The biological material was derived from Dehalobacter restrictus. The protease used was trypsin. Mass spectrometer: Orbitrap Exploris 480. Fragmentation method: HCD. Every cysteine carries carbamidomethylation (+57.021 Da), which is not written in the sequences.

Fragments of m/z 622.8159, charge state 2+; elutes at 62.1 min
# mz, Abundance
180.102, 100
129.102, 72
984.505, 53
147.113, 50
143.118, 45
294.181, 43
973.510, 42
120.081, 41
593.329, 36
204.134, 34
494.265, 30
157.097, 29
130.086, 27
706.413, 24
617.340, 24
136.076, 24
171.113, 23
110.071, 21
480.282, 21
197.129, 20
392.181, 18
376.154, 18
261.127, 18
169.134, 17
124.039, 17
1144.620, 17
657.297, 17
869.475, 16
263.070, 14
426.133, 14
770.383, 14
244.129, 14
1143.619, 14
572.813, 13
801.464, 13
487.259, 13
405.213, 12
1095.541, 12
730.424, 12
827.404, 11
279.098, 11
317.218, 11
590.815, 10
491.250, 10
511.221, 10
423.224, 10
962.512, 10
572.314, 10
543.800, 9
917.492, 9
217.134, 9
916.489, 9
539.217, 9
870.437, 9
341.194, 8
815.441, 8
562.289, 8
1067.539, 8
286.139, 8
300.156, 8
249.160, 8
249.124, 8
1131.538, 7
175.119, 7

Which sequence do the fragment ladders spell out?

From precursor m/z 622.8159 and charge 2+, the neutral mass comes to 1243.617 Da.

y series read C-terminus first; origin at water plus a proton (19.018):
y1 147.113: +128.095 = K
y2 294.181: +147.068 = F
y3 423.224: +129.043 = E
y4 494.265: +71.041 = A
y5 593.329: +99.064 = V
y6 706.413: +113.084 = L/I
y7 869.475: +163.062 = Y
y8 984.505: +115.030 = D
y9 1131.538: +147.033 = M(+15.99)
What remains between the final y ion and the whole peptide (MH+)? 113.09 = L/I

b fragments, read from the N-terminus, starting with one proton (1.007):
b2 261.127: +260.120 = a gap that could be L/I + M(+15.99), or P + Y
b3 376.154: +115.027 = D
b4 539.217: +163.063 = Y

LM[Oxidation]DYIVAEFK, calculated mass 1243.616 Da, is the peptide that was matched. The ladders do not distinguish L from I.

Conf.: 99%
Fragment assignments:
- 147.11: y1
- 294.18: y2
- 423.22: y3
- 494.27: y4
- 593.33: y5
- 706.41: y6
- 869.48: y7
- 984.51: y8
- 1131.54: y9
- 261.13: b2
- 376.15: b3
- 539.22: b4
- 129.10: y1-18
- 130.09: y1-17
- 405.21: y3-18
- 1067.54: y9-64
- 197.13: b2-64
- 511.22: a4
- 590.82: p-64^2
- 300.16: VAE internal
- 392.18: DYI internal
- 426.13: M[Oxidation]DY internal
- 491.25: DYIV internal
- 120.08: F immonium
- 136.08: Y immonium